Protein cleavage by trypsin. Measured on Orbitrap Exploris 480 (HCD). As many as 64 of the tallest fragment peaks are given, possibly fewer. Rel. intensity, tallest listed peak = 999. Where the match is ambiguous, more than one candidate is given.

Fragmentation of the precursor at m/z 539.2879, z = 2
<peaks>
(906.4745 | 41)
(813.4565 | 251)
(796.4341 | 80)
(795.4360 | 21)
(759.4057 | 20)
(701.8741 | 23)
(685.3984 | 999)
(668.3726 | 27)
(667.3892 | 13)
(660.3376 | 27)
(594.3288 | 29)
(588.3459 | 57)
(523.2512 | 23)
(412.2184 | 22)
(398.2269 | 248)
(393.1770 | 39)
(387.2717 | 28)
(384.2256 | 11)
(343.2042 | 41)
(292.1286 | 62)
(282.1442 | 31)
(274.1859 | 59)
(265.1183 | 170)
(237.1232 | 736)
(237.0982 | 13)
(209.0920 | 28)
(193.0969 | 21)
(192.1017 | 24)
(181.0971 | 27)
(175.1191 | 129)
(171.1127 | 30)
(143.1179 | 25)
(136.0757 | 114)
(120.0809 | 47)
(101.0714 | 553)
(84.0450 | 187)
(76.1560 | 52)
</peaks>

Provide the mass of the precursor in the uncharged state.
1076.561 Da; that is (m/z − 1.00728) times 2.

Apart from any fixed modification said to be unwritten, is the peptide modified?
No, none to report.

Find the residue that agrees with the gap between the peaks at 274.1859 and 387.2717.
The spacing of 113.0858 matches leucine or isoleucine (L/I), whose residue mass is 113.0841.

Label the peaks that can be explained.
y1 (175.1191) | y2 (274.1859) | y3 (387.2717) | y5 (588.3459) | y6 (685.3984) | y6++ (343.2042) | y7 (813.4565) | b2 (265.1183) | b3 (393.1770) | y6-H2O (667.3892) | y6-NH3 (668.3726) | y7-NH3 (796.4341) | y7-H2O++ (398.2269) | a2 (237.1232) | internal YQ (292.1286) | internal PSNL (412.2184) | Q-NH3 immonium (84.0450) | Q immonium (101.0714) | Y immonium (136.0757)

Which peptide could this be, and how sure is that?
1) TYQPSNLVR [almost certain, 99%]

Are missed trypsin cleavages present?
There are none.